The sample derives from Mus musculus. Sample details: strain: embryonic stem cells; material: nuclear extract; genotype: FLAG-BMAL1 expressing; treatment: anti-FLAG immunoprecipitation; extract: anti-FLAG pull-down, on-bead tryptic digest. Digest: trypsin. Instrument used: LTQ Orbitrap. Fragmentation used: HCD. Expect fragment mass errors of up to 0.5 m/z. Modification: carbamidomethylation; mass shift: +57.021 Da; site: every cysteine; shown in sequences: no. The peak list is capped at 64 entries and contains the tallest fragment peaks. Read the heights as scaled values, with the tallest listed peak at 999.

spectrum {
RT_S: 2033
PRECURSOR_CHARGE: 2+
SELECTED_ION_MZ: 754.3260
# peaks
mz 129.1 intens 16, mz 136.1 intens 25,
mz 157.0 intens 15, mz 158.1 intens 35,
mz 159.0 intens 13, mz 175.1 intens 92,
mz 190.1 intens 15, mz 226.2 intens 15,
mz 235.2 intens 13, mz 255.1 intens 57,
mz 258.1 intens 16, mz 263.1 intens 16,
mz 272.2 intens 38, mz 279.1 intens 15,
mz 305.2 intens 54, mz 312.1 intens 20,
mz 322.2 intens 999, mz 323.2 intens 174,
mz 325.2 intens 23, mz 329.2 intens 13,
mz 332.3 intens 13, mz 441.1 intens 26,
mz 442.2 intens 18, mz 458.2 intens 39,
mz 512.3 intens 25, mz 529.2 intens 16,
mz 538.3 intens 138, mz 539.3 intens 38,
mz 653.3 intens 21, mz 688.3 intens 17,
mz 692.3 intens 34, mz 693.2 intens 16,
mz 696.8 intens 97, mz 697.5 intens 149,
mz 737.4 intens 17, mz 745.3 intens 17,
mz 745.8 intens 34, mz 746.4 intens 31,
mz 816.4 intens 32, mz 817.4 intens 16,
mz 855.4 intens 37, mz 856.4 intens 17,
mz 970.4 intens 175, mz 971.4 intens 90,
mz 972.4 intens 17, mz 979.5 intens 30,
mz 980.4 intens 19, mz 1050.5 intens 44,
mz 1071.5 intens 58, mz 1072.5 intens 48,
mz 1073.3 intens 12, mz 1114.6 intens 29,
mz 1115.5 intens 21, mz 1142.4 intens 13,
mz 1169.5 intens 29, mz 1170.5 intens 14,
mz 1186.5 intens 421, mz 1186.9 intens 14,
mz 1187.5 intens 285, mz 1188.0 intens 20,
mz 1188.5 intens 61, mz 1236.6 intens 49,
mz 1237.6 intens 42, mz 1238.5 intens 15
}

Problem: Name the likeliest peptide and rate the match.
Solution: DRGEAYYDTDFR
Certainty: confident, 99%

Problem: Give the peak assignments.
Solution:
Imm-Y	136.1
y(1)-NH3	158.1
y(1)	175.1
b(2)-NH3	255.1
b(2)	272.2
y(2)-NH3	305.2
b(3)-NH3	312.1
y(2)	322.2
b(4)-NH3	441.1
b(4)	458.2
b(5)-NH3	512.3
y(4)	538.3
y(4) isotope	539.3
y(5)	653.3
b(6)	692.3
b(6) isotope	693.2
y(11)^2	696.8
y(6)	816.4
y(6) isotope	817.4
b(7)	855.4
b(7) isotope	856.4
b(8)	970.4
b(8) isotope	971.4
y(7)	979.5
y(7) isotope	980.4
y(8)	1050.5
b(9)	1071.5
b(9) isotope	1072.5
b(10)-NH3	1169.5
b(10)-NH3 isotope	1170.5
b(10)	1186.5
y(10)	1236.6
y(10) isotope	1237.6